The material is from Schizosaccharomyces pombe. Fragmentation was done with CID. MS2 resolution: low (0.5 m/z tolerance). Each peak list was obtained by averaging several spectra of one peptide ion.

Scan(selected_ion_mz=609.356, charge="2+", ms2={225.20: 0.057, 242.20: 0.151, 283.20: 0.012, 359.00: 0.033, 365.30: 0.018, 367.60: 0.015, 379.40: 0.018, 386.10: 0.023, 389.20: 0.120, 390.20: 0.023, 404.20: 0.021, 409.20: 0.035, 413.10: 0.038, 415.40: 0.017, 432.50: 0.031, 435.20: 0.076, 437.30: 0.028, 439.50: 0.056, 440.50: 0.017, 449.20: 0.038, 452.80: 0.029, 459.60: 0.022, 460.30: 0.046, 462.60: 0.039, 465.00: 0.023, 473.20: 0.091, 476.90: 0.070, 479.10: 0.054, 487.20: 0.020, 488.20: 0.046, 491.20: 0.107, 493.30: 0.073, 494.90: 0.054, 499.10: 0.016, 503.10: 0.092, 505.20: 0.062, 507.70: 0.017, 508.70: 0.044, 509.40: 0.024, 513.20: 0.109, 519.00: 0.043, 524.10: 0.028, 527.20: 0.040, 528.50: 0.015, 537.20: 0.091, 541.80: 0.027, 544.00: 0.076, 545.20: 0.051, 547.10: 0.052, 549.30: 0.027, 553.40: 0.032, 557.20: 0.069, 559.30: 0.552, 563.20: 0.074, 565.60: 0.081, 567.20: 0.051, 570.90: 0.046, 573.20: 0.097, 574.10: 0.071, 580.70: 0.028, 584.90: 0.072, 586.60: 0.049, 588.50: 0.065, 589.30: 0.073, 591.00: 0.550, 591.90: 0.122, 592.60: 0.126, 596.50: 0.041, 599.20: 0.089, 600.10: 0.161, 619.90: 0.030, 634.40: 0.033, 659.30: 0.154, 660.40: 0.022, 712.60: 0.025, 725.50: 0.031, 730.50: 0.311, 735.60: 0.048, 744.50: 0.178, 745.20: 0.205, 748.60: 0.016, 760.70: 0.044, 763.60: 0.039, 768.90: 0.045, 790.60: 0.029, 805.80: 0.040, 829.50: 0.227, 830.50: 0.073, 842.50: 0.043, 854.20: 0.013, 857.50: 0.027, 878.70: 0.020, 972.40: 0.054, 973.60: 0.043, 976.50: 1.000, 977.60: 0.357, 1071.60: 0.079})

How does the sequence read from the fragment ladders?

In neutral form, the 2+ precursor at m/z 609.356 has a mass of 1216.697 Da.

The y ions, taken from the C-terminus, build up from water plus a proton (19.018):
y? 473.20: +454.18 = an unread stretch
y? 659.30: +186.10 = W
y? 730.50: +71.20 = A
y? 829.50: +99.00 = V
y? 976.50: +147.00 = F
Step from the final y ion to the whole peptide (MH+): 241.20 = a gap (could be K/Q + L/I, in either order)

b series, read from the N-terminus, beginning at a proton (1.007):
b2 242.20: +241.19 = a gap (could be K/Q + L/I, in either order)
b3 389.20: +147.00 = F
b4 488.20: +99.00 = V
b5 559.30: +71.10 = A
b6 745.20: +185.90 = W
b8 972.40: +227.20 = a gap (could be A + R, or K/Q + V, or L/I + N, in either order)
b9 1071.60: +99.20 = V
From the final b ion to the full peptide (MH+, water subtracted): 128.09 = K/Q

Putting the steps together: [241.19]FVAW[227.20]V(K/Q). This is not a full sequence.

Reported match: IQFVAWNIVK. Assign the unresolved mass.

241.19 Da is IQ, whose residues add up to 241.143.
227.20 Da is NI, whose residues add up to 227.127.
Its calculated mass is 1216.697 Da, and the precursor gives 1216.697.

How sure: 0.99
Annotated peaks: 473.20 is y4, 659.30 is y5, 730.50 is y6, 829.50 is y7, 976.50 is y8, 242.20 is b2, 389.20 is b3, 488.20 is b4, 559.30 is b5, 745.20 is b6, 972.40 is b8, 1071.60 is b9, 225.20 is b2-NH3, 842.50 is b7-NH3, 460.30 is a4, 600.10 is precursor-H2O(2+), 390.20 is b3 M+1, 660.40 is y5 M+1, 830.50 is y7 M+1, 977.60 is y8 M+1